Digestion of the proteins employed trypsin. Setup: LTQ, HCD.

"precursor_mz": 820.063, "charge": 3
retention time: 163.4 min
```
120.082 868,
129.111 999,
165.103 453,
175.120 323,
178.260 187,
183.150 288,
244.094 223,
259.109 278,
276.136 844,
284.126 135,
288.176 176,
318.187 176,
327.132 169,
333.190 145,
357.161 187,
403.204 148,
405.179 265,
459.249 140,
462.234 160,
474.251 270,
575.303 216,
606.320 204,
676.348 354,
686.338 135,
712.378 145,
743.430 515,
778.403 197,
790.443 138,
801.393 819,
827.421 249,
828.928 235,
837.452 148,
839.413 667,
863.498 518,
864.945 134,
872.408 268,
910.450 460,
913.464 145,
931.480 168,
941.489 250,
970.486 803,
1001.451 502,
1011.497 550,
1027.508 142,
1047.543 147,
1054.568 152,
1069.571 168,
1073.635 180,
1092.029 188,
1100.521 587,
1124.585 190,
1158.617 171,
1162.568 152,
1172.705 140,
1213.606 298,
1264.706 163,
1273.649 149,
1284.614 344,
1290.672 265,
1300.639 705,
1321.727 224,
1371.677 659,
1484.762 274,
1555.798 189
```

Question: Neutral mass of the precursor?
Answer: The m/z less the proton mass (1.00728), all multiplied by 3, is 2457.167 Da.

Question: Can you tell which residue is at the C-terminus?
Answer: R, arginine.

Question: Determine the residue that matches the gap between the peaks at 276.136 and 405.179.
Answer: The two peaks differ by 129.043; this matches glutamate (E), residue mass 129.043.

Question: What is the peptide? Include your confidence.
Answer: FQENPDATALASLVEC[+57.0215]HLETGR, 0.99

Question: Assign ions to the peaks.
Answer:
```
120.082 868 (immonium F),
129.111 999 (unknown),
165.103 453 (unknown),
175.120 323 (y(1)),
178.260 187 (unknown),
183.150 288 (unknown),
244.094 223 (int. EN),
259.109 278 (b(2)-NH3),
276.136 844 (b(2)),
284.126 135 (int. PDA),
288.176 176 (unknown),
318.187 176 (unknown),
327.132 169 (int. NPD),
333.190 145 (y(3)),
357.161 187 (unknown),
403.204 148 (unknown),
405.179 265 (b(3)),
459.249 140 (unknown),
462.234 160 (y(4)),
474.251 270 (unknown),
575.303 216 (unknown),
606.320 204 (unknown),
676.348 354 (unknown),
686.338 135 (y(12)++),
712.378 145 (y(6)),
743.430 515 (unknown),
778.403 197 (y(14)++),
790.443 138 (unknown),
801.393 819 (unknown),
827.421 249 (unknown),
828.928 235 (y(15)++),
837.452 148 (unknown),
839.413 667 (unknown),
863.498 518 (unknown),
864.945 134 (unknown),
872.408 268 (y(7)),
910.450 460 (unknown),
913.464 145 (unknown),
931.480 168 (unknown),
941.489 250 (unknown),
970.486 803 (y(18)++),
1001.451 502 (y(8)),
1011.497 550 (unknown),
1027.508 142 (y(19)++),
1047.543 147 (unknown),
1054.568 152 (unknown),
1069.571 168 (unknown),
1073.635 180 (unknown),
1092.029 188 (y(20)++),
1100.521 587 (y(9)),
1124.585 190 (unknown),
1158.617 171 (unknown),
1162.568 152 (unknown),
1172.705 140 (unknown),
1213.606 298 (y(10)),
1264.706 163 (unknown),
1273.649 149 (unknown),
1284.614 344 (unknown),
1290.672 265 (unknown),
1300.639 705 (y(11)),
1321.727 224 (unknown),
1371.677 659 (y(12)),
1484.762 274 (y(13)),
1555.798 189 (y(14))
```

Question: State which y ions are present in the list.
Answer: y1, y3, y4, y6, y7, y8, y9, y10, y11, y12, y13, y14, y15, y18, y19 and y20.

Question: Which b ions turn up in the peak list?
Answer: b2 and b3.